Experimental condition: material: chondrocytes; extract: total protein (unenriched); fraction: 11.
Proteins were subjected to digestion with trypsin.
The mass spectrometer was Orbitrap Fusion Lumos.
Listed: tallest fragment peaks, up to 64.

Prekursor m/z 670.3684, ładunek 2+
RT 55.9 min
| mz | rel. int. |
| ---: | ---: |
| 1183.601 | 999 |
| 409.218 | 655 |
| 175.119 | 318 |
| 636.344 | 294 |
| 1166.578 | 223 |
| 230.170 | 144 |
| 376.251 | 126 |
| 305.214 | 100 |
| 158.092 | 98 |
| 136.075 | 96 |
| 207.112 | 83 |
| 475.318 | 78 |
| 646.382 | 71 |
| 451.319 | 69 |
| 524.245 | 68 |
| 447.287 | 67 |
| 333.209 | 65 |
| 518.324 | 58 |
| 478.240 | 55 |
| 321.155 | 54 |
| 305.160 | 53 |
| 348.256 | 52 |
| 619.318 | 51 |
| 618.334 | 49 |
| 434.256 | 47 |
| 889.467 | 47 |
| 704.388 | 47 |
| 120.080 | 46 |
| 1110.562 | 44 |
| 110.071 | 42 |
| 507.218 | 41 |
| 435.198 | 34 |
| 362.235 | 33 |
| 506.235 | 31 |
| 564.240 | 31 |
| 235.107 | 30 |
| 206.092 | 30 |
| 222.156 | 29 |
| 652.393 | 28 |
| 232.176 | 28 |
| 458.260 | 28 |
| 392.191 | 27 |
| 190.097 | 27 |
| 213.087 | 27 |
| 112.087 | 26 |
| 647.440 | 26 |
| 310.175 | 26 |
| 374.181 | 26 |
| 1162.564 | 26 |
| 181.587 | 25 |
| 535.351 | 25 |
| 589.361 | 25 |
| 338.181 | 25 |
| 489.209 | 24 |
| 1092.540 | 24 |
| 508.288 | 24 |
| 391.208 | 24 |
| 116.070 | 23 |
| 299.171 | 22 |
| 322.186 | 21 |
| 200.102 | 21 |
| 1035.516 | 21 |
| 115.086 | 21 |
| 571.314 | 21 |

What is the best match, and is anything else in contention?
(tmtpro)-GINDQGLYR
Conf.: confident, 99%

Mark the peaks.
112.087 imm R-NH3; 136.075 imm Y; 158.092 y1-NH3; 175.119 y1; 299.171 int(QGL); 305.214 whole tag; 321.155 y2-NH3; 338.181 y2; 362.235 b1; 475.318 b2; 508.288 y4; 589.361 b3; 619.318 y5-NH3; 636.344 y5; 704.388 b4; 889.467 b6